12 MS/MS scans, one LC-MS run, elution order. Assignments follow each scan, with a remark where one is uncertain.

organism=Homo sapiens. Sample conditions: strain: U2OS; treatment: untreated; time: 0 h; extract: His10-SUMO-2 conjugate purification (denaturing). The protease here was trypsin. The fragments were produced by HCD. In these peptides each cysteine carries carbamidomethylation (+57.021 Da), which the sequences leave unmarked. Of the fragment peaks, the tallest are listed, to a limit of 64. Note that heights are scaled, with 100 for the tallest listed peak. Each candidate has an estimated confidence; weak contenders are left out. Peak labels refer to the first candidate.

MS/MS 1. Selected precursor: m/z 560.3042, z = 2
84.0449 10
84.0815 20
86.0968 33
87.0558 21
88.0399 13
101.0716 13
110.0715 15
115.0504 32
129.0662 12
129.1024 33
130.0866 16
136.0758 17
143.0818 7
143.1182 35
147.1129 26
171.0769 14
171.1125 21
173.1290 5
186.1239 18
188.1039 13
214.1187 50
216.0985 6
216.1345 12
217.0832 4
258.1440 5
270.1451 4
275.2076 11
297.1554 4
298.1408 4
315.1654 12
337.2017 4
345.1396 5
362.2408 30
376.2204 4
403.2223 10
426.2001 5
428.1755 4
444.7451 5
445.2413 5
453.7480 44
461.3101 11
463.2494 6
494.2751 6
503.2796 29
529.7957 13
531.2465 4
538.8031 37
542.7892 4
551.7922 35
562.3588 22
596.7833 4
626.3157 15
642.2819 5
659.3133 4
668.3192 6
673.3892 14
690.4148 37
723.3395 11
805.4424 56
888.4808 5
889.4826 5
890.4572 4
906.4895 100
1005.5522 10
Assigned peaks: y1 +K = 147.1129 | y2 +K = 275.2076 | y3 +S = 362.2408 | y4 +V = 461.3101 | y5 +T = 562.3588 | y6 +Q = 690.4148 | y7 +D = 805.4424 | y7^2 = 403.2223 | y8 +T = 906.4895 | y8^2 = 453.7480 | y9 +V = 1005.5522 | y9^2 = 503.2796 | b1 +[Carbamyl]-A = 115.0504 | b2 +V = 214.1187 | b3 +T = 315.1654 | y1-H2O = 129.1024 | y1-NH3 = 130.0866 | y6-NH3 = 673.3892 | y6-NH3^2 = 337.2017 | y8-H2O = 888.4808 | y8-H2O^2 = 444.7451 | y9-H2O^2 = 494.2751 | b3-H2O = 297.1554 | a1 = 87.0558 | a2 = 186.1239 | precursor-NH3^2 = 551.7922 | internal-SK = 216.1345 | internal-TD = 217.0832 | internal-TDQ = 345.1396 | imm(Q-NH3) = 84.0449 | imm(K-NH3) = 84.0815 | imm(D) = 88.0399 | imm(Q) = 101.0716 | y8-H2O M+1 = 889.4826
Likeliest peptide: [Carbamyl]-AVTDQTVSKK
ID confidence: 0.99
Share of listed intensity explained: 69%
Protein's organism: Homo sapiens

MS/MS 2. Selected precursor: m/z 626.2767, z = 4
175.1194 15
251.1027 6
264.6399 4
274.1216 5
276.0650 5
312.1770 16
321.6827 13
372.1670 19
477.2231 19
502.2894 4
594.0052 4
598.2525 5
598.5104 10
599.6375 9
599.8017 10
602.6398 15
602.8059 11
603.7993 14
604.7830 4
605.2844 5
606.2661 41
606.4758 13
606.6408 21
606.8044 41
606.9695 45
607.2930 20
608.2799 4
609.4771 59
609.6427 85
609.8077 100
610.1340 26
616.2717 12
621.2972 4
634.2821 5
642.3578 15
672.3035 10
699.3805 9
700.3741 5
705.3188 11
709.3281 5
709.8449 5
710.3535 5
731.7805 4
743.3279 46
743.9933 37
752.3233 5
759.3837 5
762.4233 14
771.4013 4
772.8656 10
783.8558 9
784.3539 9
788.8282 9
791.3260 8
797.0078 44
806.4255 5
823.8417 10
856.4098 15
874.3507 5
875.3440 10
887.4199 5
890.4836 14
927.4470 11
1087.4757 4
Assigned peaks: y1 +R = 175.1194 | y4 +ACA = 477.2231 | y5 +E = 606.2661 | y6 +H = 743.3279 | y6^2 = 372.1670 | y7 +L = 856.4098 | y8 +A = 927.4470 | y9 +C = 1087.4757 | y16^3 = 634.2821 | y17^3 +N = 672.3035 | y18^3 +V = 705.3188 | y20^3 +CD = 797.0078 | b2 +IC = 274.1216 | b14^2 = 823.8417
Likeliest peptide: ICDVNHRDNAGYCALHEACAR
ID confidence: 0.99
Share of listed intensity explained: 25%
Protein's organism: Homo sapiens

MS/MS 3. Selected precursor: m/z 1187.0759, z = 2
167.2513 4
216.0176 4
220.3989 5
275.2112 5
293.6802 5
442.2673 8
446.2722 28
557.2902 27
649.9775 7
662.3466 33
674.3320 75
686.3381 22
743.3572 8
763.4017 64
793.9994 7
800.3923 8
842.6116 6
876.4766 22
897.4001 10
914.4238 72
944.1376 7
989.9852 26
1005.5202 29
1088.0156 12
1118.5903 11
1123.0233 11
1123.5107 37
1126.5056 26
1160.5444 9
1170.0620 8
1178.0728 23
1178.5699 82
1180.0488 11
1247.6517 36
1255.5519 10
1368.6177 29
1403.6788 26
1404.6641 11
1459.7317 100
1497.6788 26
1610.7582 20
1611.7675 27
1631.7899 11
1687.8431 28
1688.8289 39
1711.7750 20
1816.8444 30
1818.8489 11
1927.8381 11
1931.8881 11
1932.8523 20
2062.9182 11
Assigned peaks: y2 +KK = 275.2112 | y4 +GN = 446.2722 | y6 +SE = 662.3466 | y7 +T = 763.4017 | y8 +I = 876.4766 | y9 +E = 1005.5202 | y10 +I = 1118.5903 | y11 +E = 1247.6517 | y13 +PD = 1459.7317 | y16 +GGN = 1687.8431 | y17 +E = 1816.8444 | y18 +D = 1931.8881 | y21^2 +AIE = 1123.0233 | b4 = 442.2673 | b5 +D = 557.2902 | b6 +E = 686.3381 | b7 +G = 743.3572 | b8 +G = 800.3923 | b9 +N = 914.4238 | b11 +PD = 1126.5056 | b12 +E = 1255.5519 | b13 +I = 1368.6177 | b14 +E = 1497.6788 | b15 +I = 1610.7582 | b16 +T = 1711.7750 | b9-NH3 = 897.4001 | precursor-H2O^2 = 1178.0728 | precursor-NH3^2 = 1178.5699 | b15 M+1 = 1611.7675
Likeliest peptide: KAIEDEGGNPDEIEITSEGNKK
ID confidence: 0.99
Share of listed intensity explained: 70%
Protein's organism: Homo sapiens

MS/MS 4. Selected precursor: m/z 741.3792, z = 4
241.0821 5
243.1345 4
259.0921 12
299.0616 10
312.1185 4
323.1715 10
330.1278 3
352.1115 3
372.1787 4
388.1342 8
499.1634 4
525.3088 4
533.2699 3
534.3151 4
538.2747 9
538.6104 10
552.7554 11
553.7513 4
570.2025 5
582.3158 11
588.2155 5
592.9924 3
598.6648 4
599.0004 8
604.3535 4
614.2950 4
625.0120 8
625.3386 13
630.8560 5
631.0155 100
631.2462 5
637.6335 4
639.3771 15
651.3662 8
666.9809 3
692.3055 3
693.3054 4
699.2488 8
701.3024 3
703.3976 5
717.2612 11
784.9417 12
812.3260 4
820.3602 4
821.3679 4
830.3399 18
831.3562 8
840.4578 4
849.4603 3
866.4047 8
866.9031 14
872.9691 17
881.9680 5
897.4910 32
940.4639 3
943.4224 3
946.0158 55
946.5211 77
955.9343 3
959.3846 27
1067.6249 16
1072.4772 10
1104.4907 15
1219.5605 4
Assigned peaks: y13^2 = 639.3771 | y14^2 +Q = 703.3976 | y15^2 +Y = 784.9417 | y17^2 +PQ = 897.4910 | y17^3 = 598.6648 | y18^2 +P = 946.0158 | y18^3 = 631.0155 | b3 +EAE = 330.1278 | b5 +EE = 588.2155 | b6 +E = 717.2612 | b7 +L = 830.3399 | b8 +E = 959.3846 | b9 +I = 1072.4772 | y13-NH3^2 = 630.8560 | y16-NH3^2 = 840.4578 | b3-H2O = 312.1185 | b5-H2O = 570.2025 | b6-H2O = 699.2488 | b7-H2O = 812.3260 | internal-EE-H2O = 241.0821 | internal-EL = 243.1345 | internal-EE = 259.0921 | internal-PPQ = 323.1715 | internal-EEL = 372.1787 | internal-EEE = 388.1342 | internal-PPQYQ = 614.2950 | y17^3 M+1 = 599.0004 | y18^2 M+1 = 946.5211
Likeliest peptide: EAEEEELEIPPQYQAGGSGIHRPVAKK
ID confidence: 0.90
Share of listed intensity explained: 66%
Protein's organism: Homo sapiens

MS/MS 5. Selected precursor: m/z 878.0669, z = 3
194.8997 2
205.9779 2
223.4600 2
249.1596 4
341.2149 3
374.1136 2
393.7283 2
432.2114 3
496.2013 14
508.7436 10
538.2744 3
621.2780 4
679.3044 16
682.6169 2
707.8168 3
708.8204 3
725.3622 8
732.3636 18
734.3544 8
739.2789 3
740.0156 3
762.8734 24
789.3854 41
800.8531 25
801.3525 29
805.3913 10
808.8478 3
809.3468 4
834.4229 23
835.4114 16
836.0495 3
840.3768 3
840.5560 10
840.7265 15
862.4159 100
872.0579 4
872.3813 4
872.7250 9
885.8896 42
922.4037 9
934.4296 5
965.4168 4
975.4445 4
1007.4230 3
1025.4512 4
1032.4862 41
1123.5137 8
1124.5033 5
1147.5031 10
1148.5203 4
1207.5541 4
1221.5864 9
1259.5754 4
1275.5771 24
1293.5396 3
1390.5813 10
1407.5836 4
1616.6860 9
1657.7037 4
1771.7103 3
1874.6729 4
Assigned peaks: y7 = 732.3636 | y8 +G = 789.3854 | y10 +GW = 1032.4862 | y11 +D = 1147.5031 | y13 +GA = 1275.5771 | y14 +D = 1390.5813 | y16 +PE = 1616.6860 | y16^2 = 808.8478 | y18^2 +PG = 885.8896 | b7 = 725.3622 | b8 +H = 862.4159 | b10^2 +PG = 508.7436 | b13^2 +PED = 679.3044 | b14^2 +G = 707.8168 | b16^2 +AD = 800.8531 | b17 +G = 1657.7037 | b18^2 +W = 922.4037 | a8 = 834.4229 | precursor-H2O^3 = 872.0579 | precursor-NH3^3 = 872.3813 | internal-PGPED = 496.2013 | b16^2 M+1 = 801.3525 | y16^2 M+1 = 809.3468
Likeliest peptide: [Gln->pyro-Glu]-QREGLASHPGPEDGADGWGPSTNSAR
ID confidence: 0.90
Share of listed intensity explained: 69%
Protein's organism: Homo sapiens

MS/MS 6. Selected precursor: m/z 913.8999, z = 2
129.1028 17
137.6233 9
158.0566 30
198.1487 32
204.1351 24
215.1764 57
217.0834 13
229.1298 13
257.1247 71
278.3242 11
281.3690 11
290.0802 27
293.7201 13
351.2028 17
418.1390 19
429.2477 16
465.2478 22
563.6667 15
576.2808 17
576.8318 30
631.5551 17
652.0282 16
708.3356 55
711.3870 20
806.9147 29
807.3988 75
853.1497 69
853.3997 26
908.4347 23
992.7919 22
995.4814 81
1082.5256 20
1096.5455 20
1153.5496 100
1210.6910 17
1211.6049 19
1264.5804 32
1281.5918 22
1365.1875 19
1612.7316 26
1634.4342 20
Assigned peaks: y2 +GK = 204.1351 | y3 +F = 351.2028 | y4 +N = 465.2478 | y6 +DQ = 708.3356 | y7 +V = 807.3988 | y8 +T = 908.4347 | y9 +S = 995.4814 | y10 +T = 1096.5455 | y11 +G = 1153.5496 | y12 +Q = 1281.5918 | b1 +[Carbamyl]-N = 158.0566 | b2 +V = 257.1247 | y1-H2O = 129.1028 | y5-NH3 = 576.2808 | y12-NH3 = 1264.5804 | a2 = 229.1298 | internal-CE = 290.0802 | internal-CEQ = 418.1390
Likeliest peptide: [Carbamyl]-NVCEQGTSTVDQNFGK
ID confidence: 0.99
Share of listed intensity explained: 56%
Protein's organism: Homo sapiens

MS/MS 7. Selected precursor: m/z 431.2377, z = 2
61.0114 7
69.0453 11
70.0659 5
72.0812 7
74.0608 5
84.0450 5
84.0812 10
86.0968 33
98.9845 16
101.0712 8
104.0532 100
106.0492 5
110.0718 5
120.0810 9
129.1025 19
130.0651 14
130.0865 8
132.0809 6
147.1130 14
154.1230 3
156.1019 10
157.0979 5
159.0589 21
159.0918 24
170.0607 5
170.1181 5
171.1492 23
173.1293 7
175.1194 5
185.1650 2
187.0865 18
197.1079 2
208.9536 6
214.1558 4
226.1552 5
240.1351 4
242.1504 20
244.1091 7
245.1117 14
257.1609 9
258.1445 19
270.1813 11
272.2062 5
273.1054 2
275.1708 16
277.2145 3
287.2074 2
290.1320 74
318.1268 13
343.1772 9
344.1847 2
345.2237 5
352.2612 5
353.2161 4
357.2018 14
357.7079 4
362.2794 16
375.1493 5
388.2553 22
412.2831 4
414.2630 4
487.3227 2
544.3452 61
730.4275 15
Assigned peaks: y1 +K = 147.1130 | y2 +Q = 275.1708 | y3 +L = 388.2553 | y4 +V = 487.3227 | y5 +G = 544.3452 | y6 +W = 730.4275 | b2 +MW = 318.1268 | b3 +G = 375.1493 | y1-H2O = 129.1025 | y1-NH3 = 130.0865 | y2-H2O = 257.1609 | y2-NH3 = 258.1445 | y6-NH3^2 = 357.2018 | a2 = 290.1320 | internal-GV = 157.0979 | internal-LQ-CO = 214.1558 | internal-LQ = 242.1504 | internal-WG = 244.1091 | internal-GVL = 270.1813 | internal-WGV = 343.1772 | imm(V) = 72.0812 | imm(Q-NH3) = 84.0450 | imm(K-NH3) = 84.0812 | imm(L/I) = 86.0968 | imm(Q) = 101.0712 | imm(M) = 104.0532 | imm(W) = 159.0918
Likeliest peptide: MWGVLQK
ID confidence: 0.99
Share of listed intensity explained: 66%
Protein's organism: Homo sapiens

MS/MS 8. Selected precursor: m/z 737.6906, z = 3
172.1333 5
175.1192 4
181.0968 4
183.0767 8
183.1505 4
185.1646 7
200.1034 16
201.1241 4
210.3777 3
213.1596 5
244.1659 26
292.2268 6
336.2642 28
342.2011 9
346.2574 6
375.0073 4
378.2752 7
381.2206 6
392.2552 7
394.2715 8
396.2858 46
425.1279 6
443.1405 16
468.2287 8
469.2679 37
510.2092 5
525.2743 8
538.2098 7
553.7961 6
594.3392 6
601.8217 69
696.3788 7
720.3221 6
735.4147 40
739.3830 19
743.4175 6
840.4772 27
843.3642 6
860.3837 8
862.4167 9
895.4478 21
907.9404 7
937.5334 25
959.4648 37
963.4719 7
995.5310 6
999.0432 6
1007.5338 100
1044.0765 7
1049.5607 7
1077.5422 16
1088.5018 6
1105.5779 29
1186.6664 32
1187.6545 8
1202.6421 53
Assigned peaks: y2 +PK = 244.1659 | y3 +H = 381.2206 | y5 +GS = 525.2743 | y7 +PI = 735.4147 | y8 +C = 895.4478 | y10 +PL = 1105.5779 | y11 +P = 1202.6421 | y11^2 = 601.8217 | b6 = 720.3221 | b4-NH3 = 443.1405 | b8-H2O = 860.3837 | internal-PPLC = 468.2287
Likeliest peptide: QEDSLFASMPPLCPIGSHPK
ID confidence: 0.90
Share of listed intensity explained: 33%
Protein's organism: Homo sapiens

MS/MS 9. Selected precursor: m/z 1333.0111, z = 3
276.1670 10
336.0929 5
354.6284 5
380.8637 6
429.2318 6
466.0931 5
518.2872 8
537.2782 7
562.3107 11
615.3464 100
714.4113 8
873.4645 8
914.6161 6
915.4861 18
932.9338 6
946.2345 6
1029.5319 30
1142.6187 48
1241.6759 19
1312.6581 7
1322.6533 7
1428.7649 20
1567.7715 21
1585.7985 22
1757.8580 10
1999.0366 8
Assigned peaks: y2 +TR = 276.1670 | y4 +LE = 518.2872 | y5 +P = 615.3464 | y6 +V = 714.4113 | y8 +SN = 915.4861 | y9 +N = 1029.5319 | y10 +L = 1142.6187 | y11 +V = 1241.6759 | y15 = 1757.8580 | y17 +QL = 1999.0366 | b5 = 537.2782 | b9 = 873.4645 | b13 = 1312.6581 | b16 +ATT = 1585.7985 | b16-H2O = 1567.7715
Likeliest peptide: SQIHAPAPAPNDLATTPESVQLQDSWVLNSNVPLETR at M+1
ID confidence: 0.90
Share of listed intensity explained: 80%
Protein's organism: Homo sapiens

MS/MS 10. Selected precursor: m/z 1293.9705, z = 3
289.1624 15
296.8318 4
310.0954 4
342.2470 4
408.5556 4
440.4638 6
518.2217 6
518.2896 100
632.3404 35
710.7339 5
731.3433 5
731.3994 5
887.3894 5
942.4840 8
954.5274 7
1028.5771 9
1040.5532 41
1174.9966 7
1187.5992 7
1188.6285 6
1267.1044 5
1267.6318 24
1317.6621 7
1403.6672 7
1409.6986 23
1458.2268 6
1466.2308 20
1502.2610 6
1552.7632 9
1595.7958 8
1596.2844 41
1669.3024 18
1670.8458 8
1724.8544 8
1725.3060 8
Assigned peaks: y2 +NR = 289.1624 | y4 +ND = 518.2217 | y6 +NV = 731.3433 | y9 +PLV = 1040.5532 | y10 +F = 1187.5992 | y12 +SE = 1403.6672 | y23^2 = 1267.6318 | y26^2 +GQV = 1409.6986 | y28^2 +AN = 1502.2610 | y29^2 +T = 1552.7632 | y30^2 +S = 1596.2844 | y27-NH3^2 = 1458.2268 | y32-H2O^2 = 1724.8544 | y32-NH3^2 = 1725.3060
Likeliest peptide: AGIATQFSTANGQVN[Deamidated]LRGPGTSAEFSEFPLVNVNDNR
ID confidence: 0.75
Other candidates: AGIATQFSTANGQ[Deamidated]VNLRGPGTSAEFSEFPLVNVNDNR, probability 0.10
Protein's organism: Homo sapiens

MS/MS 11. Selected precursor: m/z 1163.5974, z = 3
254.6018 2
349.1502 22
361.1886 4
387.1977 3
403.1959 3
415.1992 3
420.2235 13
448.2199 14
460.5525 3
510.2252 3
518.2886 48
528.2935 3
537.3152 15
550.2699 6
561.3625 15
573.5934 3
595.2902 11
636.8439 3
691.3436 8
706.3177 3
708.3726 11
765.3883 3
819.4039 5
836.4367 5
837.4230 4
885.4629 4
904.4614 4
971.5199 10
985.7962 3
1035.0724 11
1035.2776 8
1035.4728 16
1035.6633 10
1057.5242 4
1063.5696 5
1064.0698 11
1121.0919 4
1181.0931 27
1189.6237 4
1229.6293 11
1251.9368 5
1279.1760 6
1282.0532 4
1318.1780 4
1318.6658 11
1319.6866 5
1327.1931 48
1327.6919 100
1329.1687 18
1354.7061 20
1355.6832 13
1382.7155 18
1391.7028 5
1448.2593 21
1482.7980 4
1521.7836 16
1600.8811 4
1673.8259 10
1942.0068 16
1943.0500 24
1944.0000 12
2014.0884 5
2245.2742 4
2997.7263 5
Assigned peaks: y5 = 561.3625 | y17 = 1942.0068 | y17^2 = 971.5199 | y19^2 +IA = 1063.5696 | y20^2 +D = 1121.0919 | y24^2 = 1327.1931 | b3 +YAN = 349.1502 | b4 +V = 448.2199 | b5 +F = 595.2902 | b6 +L = 708.3726 | b7 +Q = 836.4367 | y15-H2O^2 = 885.4629 | y24-H2O^2 = 1318.1780 | y24-NH3^2 = 1318.6658 | y25-NH3^2 = 1382.7155 | b6-NH3 = 691.3436 | b7-NH3 = 819.4039 | a4 = 420.2235 | internal-NVF = 361.1886 | y19^2 M+1 = 1064.0698 | y24^2 M+1 = 1327.6919
Likeliest peptide: YANVFLQPVTDDIAPGYHSIVQRPMDLSTIK
ID confidence: 0.90
Share of listed intensity explained: 47%
Protein's organism: Homo sapiens

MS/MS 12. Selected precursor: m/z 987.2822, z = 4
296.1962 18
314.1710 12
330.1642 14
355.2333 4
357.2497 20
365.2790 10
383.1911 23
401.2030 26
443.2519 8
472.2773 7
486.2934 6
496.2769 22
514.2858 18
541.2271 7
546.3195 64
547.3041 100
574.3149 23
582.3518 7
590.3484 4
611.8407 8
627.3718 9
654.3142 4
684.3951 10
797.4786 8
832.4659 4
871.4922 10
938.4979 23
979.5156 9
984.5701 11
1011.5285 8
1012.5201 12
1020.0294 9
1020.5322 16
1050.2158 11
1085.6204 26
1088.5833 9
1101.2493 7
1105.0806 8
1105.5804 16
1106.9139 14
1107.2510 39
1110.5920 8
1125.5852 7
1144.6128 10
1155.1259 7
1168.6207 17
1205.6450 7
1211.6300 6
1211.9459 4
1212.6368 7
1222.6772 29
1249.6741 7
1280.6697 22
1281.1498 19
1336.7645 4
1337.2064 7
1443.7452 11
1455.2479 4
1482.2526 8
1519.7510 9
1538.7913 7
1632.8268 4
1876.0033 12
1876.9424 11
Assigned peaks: y3 +LPK = 357.2497 | y4 +D = 472.2773 | y8 = 871.4922 | y9 +L = 984.5701 | y10 +T = 1085.6204 | y11 +H = 1222.6772 | y11^2 = 611.8407 | y15^2 = 832.4659 | y17 +PD = 1876.0033 | y17^2 = 938.4979 | y18^2 +Y = 1020.0294 | y20^2 +GL = 1105.0806 | y23^2 +HDV = 1280.6697 | y24^2 +I = 1337.2064 | y27^3 +QSF = 1012.5201 | y28^3 +L = 1050.2158 | y30^3 +GI = 1106.9139 | y31^3 +L = 1144.6128 | b4 = 443.2519 | b5 +A = 514.2858 | b6 +L = 627.3718 | b7 +G = 684.3951 | b8 +I = 797.4786 | b22^2 = 1205.6450 | y18-NH3^2 = 1011.5285 | b3-H2O = 296.1962 | b5-H2O = 496.2769 | a5 = 486.2934 | internal-LEA = 314.1710 | internal-SLE = 330.1642 | internal-ILQ = 355.2333 | internal-SLEA = 401.2030 | internal-PDQEA = 541.2271 | internal-PDQEAI = 654.3142 | y18^2 M+1 = 1020.5322 | y20^2 M+1 = 1105.5804 | y30^3 M+1 = 1107.2510
Likeliest peptide: ISLEALGILQSFIHDVGLYPDQEAIHTLSAQLDLPK at M+1
ID confidence: 0.90
Share of listed intensity explained: 55%
Protein's organism: Homo sapiens